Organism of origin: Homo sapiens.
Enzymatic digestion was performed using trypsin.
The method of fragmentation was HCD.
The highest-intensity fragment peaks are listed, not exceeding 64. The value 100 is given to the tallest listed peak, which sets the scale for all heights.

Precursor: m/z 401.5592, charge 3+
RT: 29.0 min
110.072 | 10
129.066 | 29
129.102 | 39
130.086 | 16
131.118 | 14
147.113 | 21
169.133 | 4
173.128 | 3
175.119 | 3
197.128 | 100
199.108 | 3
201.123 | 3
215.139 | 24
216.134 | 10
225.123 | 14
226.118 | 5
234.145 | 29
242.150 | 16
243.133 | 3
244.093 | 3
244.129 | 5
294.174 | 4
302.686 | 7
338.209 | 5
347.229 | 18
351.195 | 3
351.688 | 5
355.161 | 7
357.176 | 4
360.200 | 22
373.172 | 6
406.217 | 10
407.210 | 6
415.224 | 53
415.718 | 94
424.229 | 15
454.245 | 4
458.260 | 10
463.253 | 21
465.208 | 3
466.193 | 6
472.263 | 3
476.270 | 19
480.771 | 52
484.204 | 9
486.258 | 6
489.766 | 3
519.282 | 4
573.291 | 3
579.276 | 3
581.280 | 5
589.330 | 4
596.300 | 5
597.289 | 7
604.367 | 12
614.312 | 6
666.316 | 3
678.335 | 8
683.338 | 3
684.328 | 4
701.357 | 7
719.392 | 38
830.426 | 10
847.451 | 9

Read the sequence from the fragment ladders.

In neutral form, the 3+ precursor at m/z 401.5592 has a mass of 1201.656 Da.

Take water plus a proton (19.018) as the start and read the y series from the C-terminus:
y1 147.113: +128.095 = K
y2 234.145: +87.032 = S
y3 347.229: +113.084 = L/I
y4 476.270: +129.041 = E
y5 604.367: +128.097 = K
y6 719.392: +115.025 = D
y7 847.451: +128.059 = Q
Delta (MH+ - last y): 355.21 = residues not identified by this step

These steps get as far as [355.21]QDKELSK, leaving the gaps open. L = Leu or Ile.

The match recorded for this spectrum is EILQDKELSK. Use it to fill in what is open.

Gap 355.21 -> EIL (355.211)
Total: 1201.655 Da calculated, 1201.656 Da from the precursor.

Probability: 99%
Peak identities: y(1)-18 (129.102), y(1)-17 (130.086), y(1) (147.113), LS-28 internal (173.128), LS internal (201.123), a(2) (215.139), y(2)-18 (216.134), b(2)-18 (225.123), y(2) (234.145), LQ internal (242.150), b(2) (243.133), QD internal (244.093), DK internal (244.129), y(5)-17^2 (294.174), y(5)^2 (302.686), b(3)-18 (338.209), y(3) (347.229), y(6)-18^2 (351.195), y(6)-17^2 (351.688), DKE-18 internal (355.161), LQD internal (357.176), y(6)^2 (360.200), DKE internal (373.172), y(7)-18^2 (415.224), y(7)-17^2 (415.718), y(7)^2 (424.229), y(4)-18 (458.260), y(4) (476.270), y(8)^2 (480.771), DKEL internal (486.258), y(5) (604.367), y(6) (719.392), y(7)-17 (830.426), y(7) (847.451)